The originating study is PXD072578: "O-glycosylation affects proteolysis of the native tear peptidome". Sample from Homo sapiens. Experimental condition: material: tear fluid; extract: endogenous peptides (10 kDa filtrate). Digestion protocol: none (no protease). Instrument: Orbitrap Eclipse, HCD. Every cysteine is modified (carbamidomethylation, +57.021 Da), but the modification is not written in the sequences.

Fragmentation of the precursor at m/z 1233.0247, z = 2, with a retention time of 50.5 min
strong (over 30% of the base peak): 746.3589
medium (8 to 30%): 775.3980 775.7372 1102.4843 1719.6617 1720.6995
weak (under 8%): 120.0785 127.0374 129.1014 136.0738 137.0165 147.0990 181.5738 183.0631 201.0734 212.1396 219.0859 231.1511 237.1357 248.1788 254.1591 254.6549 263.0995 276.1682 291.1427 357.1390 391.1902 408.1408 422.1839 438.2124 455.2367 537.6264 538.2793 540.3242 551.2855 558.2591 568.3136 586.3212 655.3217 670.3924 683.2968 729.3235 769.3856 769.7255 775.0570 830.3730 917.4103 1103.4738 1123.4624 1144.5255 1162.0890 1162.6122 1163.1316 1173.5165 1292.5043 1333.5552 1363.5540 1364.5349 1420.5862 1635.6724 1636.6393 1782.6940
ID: KFDEYFSQSCAPGSDPRSNLC
Match confidence: confident, 99%
Could also be: nothing close
Elemental formula: C104H153N29O37S2; Precursor mass error: -3.0 ppm; Backbone bonds with an ion: 10 of 20; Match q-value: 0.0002; Measured neutral mass: 2464.035 Da; Residues whose order the peaks leave open: K1-F2, E4-Y5, P12-D15, P16-C21
Fragment assignments:
mz,ion
120.0785,F immonium
136.0738,Y immonium
248.1788,a2
254.1591,int(PR)
263.0995,int(FD)
276.1682,b2
357.1390,int(PGSD)
391.1902,b3
568.3136,int(PRSNL)
683.2968,b5
729.3235,y6-NH3
746.3589,y6
830.3730,b6
917.4103,b7
1102.4843,y10
1173.5165,y11
1292.5043,b10
1333.5552,y12
1363.5540,b11
1420.5862,y13
1635.6724,y15
1719.6617,b15